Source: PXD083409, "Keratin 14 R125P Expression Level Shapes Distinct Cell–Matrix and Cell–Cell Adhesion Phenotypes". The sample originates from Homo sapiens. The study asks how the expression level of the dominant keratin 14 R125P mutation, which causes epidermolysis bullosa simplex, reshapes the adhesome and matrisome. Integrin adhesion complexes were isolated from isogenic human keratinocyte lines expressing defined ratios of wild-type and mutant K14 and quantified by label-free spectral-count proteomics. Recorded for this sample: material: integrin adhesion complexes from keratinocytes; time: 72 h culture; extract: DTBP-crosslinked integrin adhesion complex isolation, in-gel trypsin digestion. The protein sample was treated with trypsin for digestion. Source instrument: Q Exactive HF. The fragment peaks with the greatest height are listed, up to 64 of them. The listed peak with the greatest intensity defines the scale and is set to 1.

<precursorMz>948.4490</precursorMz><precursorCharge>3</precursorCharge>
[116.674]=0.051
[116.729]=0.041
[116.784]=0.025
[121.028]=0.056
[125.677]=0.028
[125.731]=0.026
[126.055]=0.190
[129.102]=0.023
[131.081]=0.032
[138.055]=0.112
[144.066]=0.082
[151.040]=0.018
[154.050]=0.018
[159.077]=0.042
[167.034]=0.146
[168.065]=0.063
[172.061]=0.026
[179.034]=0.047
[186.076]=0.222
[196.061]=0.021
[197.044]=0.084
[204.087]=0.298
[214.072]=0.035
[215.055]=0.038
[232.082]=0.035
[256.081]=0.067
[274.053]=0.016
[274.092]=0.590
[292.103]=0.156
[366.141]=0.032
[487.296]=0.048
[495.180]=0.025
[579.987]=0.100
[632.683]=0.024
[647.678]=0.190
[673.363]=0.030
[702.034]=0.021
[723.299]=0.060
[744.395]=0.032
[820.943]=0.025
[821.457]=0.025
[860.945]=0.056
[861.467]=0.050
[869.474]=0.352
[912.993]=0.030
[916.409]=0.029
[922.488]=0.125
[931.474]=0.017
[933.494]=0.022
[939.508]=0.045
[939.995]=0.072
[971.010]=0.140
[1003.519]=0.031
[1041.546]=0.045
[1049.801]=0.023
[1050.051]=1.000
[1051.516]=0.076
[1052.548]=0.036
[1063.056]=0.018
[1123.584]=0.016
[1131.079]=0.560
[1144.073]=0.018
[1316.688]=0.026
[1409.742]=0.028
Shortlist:
#1 ASPPARPTVAGFAGESKPR, carrying O-linked sugar of composition HexNAc1Hex1NeuAc2 (+947.323 Da) at an undetermined site [probable]
Annotation:
[116.674]=0.051 "n/a"
[116.729]=0.041 "n/a"
[116.784]=0.025 "n/a"
[121.028]=0.056 "n/a"
[125.677]=0.028 "n/a"
[125.731]=0.026 "n/a"
[126.055]=0.190 "n/a"
[129.102]=0.023 "n/a"
[131.081]=0.032 "a2"
[138.055]=0.112 "HexNAc fragment"
[144.066]=0.082 "HexNAc fragment"
[151.040]=0.018 "n/a"
[154.050]=0.018 "n/a"
[159.077]=0.042 "b2"
[167.034]=0.146 "n/a"
[168.065]=0.063 "HexNAc-2H2O"
[172.061]=0.026 "n/a"
[179.034]=0.047 "n/a"
[186.076]=0.222 "HexNAc-H2O"
[196.061]=0.021 "n/a"
[197.044]=0.084 "n/a"
[204.087]=0.298 "HexNAc"
[214.072]=0.035 "n/a"
[215.055]=0.038 "n/a"
[232.082]=0.035 "n/a"
[256.081]=0.067 "n/a"
[274.053]=0.016 "n/a"
[274.092]=0.590 "NeuAc-H2O"
[292.103]=0.156 "NeuAc"
[366.141]=0.032 "HexHexNAc"
[487.296]=0.048 "y4"
[495.180]=0.025 "n/a"
[579.987]=0.100 "y17 3+"
[632.683]=0.024 "Y0 3+"
[647.678]=0.190 "n/a"
[673.363]=0.030 "y6"
[702.034]=0.021 "n/a"
[723.299]=0.060 "n/a"
[744.395]=0.032 "y7"
[820.943]=0.025 "y16 2+"
[821.457]=0.025 "n/a"
[860.945]=0.056 "y17-NH3 2+"
[861.467]=0.050 "b18 2+"
[869.474]=0.352 "y17 2+"
[912.993]=0.030 "y18 2+"
[916.409]=0.029 "n/a"
[922.488]=0.125 "n/a"
[931.474]=0.017 "y9-NH3"
[933.494]=0.022 "n/a"
[939.508]=0.045 "n/a"
[939.995]=0.072 "n/a"
[971.010]=0.140 "n/a"
[1003.519]=0.031 "n/a"
[1041.546]=0.045 "n/a"
[1049.801]=0.023 "n/a"
[1050.051]=1.000 "Y1 2+"
[1051.516]=0.076 "n/a"
[1052.548]=0.036 "n/a"
[1063.056]=0.018 "n/a"
[1123.584]=0.016 "n/a"
[1131.079]=0.560 "n/a"
[1144.073]=0.018 "n/a"
[1316.688]=0.026 "y13"
[1409.742]=0.028 "b15"